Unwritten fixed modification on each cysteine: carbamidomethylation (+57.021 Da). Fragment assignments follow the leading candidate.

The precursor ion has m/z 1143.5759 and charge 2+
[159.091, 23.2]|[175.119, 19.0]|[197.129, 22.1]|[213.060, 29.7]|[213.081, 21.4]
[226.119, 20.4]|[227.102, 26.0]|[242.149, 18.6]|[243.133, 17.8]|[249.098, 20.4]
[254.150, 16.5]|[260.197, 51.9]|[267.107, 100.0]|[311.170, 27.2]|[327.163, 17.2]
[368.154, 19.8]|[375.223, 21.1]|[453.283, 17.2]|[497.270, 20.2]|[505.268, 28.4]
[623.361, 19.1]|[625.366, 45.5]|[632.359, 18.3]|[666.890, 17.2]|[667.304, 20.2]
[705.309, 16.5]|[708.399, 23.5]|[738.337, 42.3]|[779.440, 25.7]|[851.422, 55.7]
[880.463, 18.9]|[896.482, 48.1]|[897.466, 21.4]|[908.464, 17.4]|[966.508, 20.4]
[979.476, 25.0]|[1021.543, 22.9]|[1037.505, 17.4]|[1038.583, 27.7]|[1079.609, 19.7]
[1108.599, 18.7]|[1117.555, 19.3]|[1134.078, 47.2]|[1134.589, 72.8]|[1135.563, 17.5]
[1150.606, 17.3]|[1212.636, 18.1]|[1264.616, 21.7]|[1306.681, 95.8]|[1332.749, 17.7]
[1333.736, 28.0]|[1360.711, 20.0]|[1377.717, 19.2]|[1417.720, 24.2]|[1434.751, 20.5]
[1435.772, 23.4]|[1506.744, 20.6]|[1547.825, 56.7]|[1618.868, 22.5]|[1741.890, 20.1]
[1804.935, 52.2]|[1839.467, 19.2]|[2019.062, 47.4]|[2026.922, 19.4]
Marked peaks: y2 260.197 | y3 375.223 | y6 632.359 | y7 779.440 | y8 908.464 | y9 1021.543 | y10 1150.606 | y12 1306.681 | y13 1434.751 | y14 1547.825 | y15 1618.868 | y17 1804.935 | y19 2019.062 | b2 267.107 | b3 368.154 | b6 667.304 | b7 738.337 | b8 851.422 | b9 979.476 | b11 1135.563 | b12 1264.616 | b13 1377.717 | b14 1506.744 | y13-NH3 1417.720 | b2-H2O 249.098 | b11-H2O 1117.555 | precursor-H2O²⁺ 1134.078 | precursor-NH3²⁺ 1134.589 | int. LQ 242.149 | int. EL 243.133
Shortlist:
1. HETLGEALQGVELEFSGLDIK selected as M+1 0.90
Modified residues: none | Elemental formula: C101H161N25O35 | Bonds covered: 14 of 20 | Protein's organism: Homo sapiens | Order not fixed by the main ion series: H1-E2, G5-E6, G10-V11, S16-L18, I20-K21

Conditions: The sample comes from Homo sapiens. Peptide fragmentation: HCD.